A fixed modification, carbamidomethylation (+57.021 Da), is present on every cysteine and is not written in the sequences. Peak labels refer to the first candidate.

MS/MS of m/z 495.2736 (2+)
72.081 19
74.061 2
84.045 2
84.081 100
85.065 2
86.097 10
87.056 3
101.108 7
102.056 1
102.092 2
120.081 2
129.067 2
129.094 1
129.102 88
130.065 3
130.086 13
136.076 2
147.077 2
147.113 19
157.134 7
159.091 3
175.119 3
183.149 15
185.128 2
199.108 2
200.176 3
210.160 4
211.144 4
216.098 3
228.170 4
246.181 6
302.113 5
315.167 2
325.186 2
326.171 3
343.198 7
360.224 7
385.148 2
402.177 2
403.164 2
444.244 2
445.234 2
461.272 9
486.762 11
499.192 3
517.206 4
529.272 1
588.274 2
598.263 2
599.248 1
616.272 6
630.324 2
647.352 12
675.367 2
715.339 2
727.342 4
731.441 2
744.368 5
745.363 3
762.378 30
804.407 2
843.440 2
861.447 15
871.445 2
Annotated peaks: V immonium 72.081, T immonium 74.061, K-17 immonium 84.081, N immonium 87.056, a1 101.108, y1-18 129.102, y1-17 130.086, y1 147.113, W immonium 159.091, a2 200.176, b2-18 210.160, b2-17 211.144, b2 228.170, y2 246.181, internal-TNV 315.167, b3-18 325.186, b3-17 326.171, b3 343.198, y3 360.224, internal-DWT-18 385.148, internal-WTN 402.177, internal-DWT 403.164, y4-17 444.244, y4 461.272, prec-17^2+ 486.762, internal-DWTN 517.206, b4 529.272, b5 630.324, y5 647.352, b6-17 727.342, b6 744.368, y6 762.378, b7 843.440, y7 861.447
Assignment: KVDWTNVK
ID confidence: 99%
Modified residues: none | Calculated monoisotopic mass: 988.5342 Da | Observed mass: 988.533 Da | Stretches of unproven order: none

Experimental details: The analysed material came from Segatella baroniae B14. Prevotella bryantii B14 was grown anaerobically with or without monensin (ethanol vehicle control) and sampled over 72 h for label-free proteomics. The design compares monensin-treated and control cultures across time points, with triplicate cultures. Sample conditions: strain: B14; material: cells; medium: M2-B. Proteolysis was carried out with trypsin. How were the spectra acquired? On Q Exactive HF, using HCD.